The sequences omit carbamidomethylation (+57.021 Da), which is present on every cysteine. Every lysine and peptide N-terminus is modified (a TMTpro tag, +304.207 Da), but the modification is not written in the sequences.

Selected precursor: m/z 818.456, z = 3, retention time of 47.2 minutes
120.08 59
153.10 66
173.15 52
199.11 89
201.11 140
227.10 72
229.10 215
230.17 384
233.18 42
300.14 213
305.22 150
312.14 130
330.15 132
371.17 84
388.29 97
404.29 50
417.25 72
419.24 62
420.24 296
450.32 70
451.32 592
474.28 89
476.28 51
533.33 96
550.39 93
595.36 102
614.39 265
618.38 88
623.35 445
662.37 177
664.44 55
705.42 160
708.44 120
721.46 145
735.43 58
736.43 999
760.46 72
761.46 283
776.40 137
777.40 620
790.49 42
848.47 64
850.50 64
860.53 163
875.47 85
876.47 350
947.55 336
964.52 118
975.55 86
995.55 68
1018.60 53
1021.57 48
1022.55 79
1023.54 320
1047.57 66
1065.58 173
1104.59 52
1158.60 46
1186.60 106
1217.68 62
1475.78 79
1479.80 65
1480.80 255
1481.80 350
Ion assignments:
120.08	immonium F
300.14	internal PMA
305.22	tag ion
312.14	internal PMT-H2O
330.15	internal PMT
371.17	internal PMAA
451.32	y1
474.28	y6(2+)
476.28	b3
550.39	y2
595.36	a4
623.35	b4
664.44	y3
708.44	a5
721.46	y4
736.43	b5
850.50	y5
947.55	y6
964.52	b7
1018.60	y7
1047.57	b8-H2O
1065.58	b8
Top candidate: GGGFLPMTPMAAAPEGNVK [probable]
Mods: only the fixed ones
Formula: C97[13C]14H179N23[15N]4O30S2
Monoisotopic mass: 2452.3104 Da
Backbone bonds with an ion: 12 of 18
Neutral mass: 2452.346 Da
Another precursor seems to contribute: DIEDVFYK (2+, m/z 818.96): b2 533.33, y2 614.39, b3 662.37, y3 761.46, b4 777.40, y4 860.53, b5 876.47, y5 975.55, b6 1023.54, y6 1104.59, b7 1186.60, y7 1217.68

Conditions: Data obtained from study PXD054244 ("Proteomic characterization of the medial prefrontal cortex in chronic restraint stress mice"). The sample was taken from Mus musculus. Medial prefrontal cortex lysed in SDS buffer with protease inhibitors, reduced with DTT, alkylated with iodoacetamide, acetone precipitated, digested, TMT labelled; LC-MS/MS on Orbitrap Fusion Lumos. Sample conditions: material: medial prefrontal cortex. Cleaved with trypsin. Which instrument? Orbitrap Fusion Lumos.